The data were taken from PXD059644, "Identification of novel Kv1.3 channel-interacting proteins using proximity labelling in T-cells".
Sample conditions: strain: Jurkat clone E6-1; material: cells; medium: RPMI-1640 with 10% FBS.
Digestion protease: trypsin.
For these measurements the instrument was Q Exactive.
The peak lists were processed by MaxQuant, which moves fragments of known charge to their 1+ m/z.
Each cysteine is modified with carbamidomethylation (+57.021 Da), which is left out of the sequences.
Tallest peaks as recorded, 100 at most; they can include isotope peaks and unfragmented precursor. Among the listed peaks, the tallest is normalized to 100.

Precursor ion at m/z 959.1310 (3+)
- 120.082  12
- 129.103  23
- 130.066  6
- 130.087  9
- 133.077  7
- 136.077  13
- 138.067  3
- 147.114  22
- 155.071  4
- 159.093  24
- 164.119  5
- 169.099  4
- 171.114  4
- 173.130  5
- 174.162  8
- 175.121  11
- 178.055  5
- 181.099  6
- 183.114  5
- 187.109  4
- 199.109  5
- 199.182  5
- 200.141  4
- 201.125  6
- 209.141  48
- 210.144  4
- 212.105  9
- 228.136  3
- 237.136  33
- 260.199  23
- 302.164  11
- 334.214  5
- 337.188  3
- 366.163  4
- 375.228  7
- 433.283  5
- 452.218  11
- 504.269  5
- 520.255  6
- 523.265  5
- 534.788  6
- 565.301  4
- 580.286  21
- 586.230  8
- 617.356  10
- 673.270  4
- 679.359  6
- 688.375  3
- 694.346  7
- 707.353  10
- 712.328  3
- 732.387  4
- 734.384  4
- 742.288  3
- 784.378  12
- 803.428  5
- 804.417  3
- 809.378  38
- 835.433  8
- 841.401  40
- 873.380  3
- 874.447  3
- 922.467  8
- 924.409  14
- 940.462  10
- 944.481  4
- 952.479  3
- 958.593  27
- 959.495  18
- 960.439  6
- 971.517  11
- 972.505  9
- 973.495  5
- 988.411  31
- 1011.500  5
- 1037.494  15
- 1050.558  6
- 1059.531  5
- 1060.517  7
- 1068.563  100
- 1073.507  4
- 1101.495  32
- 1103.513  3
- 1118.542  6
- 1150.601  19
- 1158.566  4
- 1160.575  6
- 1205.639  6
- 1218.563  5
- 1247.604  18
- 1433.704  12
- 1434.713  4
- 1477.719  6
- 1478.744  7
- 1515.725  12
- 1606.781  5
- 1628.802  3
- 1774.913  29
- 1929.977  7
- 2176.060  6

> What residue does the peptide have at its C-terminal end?
K = lysine.

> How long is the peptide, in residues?
Residue count: 27.

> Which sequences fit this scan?
HVM[Oxidation]SDSSLDLPTVSGQHPPAADIEDLK - 99%

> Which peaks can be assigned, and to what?
1068.563 is y10; 209.141 is a2; 237.136 is b2; 1101.495 is b10; 988.411 is b9; 1774.913 is y17; 129.103 is y1-18; 260.199 is y2; 147.114 is y1; 1037.494 is b10-64; 924.409 is b9-64; 452.218 is internal PPAAD; 971.517 is y9; 617.356 is y5; 130.087 is y1-17; 586.230 is b5; 375.228 is y3; 1477.719 is y14; 1205.639 is y11; 181.099 is internal PT-18; 534.788 is y10^2; 1050.558 is y10-18; 201.125 is internal SL; 504.269 is y4; 1606.781 is b16-64; 803.428 is y7; 199.109 is internal PT; 173.130 is internal SL-28; 183.114 is internal SL-18; 1073.507 is a10; 187.109 is internal VS; 565.301 is internal PPAADI; 171.114 is internal PT-28; 366.163 is b3-18; 210.144 is a2 iso1; 732.387 is y6; 673.270 is b6; 169.099 is internal PA; 874.447 is y8; 742.288 is b7-18; 337.188 is internal PPAA; 873.380 is b8

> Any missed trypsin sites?
Zero missed sites.

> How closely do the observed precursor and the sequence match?
Against the calculated m/z of 959.1308, the error is +0.2 ppm.

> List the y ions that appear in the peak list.
y1, y2, y3, y4, y5, y6, y7, y8, y9, y10, y11, y14 and y17.

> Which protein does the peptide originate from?
Synergin gamma (SYNRG, Q9UMZ2), residues 849 to 875.